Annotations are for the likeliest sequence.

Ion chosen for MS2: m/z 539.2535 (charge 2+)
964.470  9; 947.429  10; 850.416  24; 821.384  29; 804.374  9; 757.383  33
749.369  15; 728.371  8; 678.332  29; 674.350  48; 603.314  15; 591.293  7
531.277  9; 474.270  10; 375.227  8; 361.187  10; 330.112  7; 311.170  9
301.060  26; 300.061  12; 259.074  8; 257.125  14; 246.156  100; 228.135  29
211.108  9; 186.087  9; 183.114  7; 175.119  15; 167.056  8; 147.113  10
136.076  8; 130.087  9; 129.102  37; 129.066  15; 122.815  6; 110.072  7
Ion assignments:
129.066,b2
175.119,y1
186.087,int GQ
246.156,y2
257.125,b3
361.187,y3
474.270,y4
603.314,y5
674.350,y6
757.383,y7-CH4SO
821.384,y7
Call: AGQM(+15.99)AELDAR
Probability correct: 0.99
Not ruled out: none
Molecular formula: C42H72N14O17S | Theoretical neutral mass: 1076.4921 Da | Precursor error: +0.4 ppm | Intensity explained: 48% | Backbone bonds with an ion: 8 of 9 | Stretches of unproven order: A1-G2
Probably mixed in: LNTASTDVEK, charge 2, m/z 539.27; its peaks: y1 147.113, b2 228.135, y3 375.227, y6 678.332, y7 749.369, y8 850.416

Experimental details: Origin (species): Solanum lycopersicum. Protease: trypsin. Spectrometer: Q Exactive.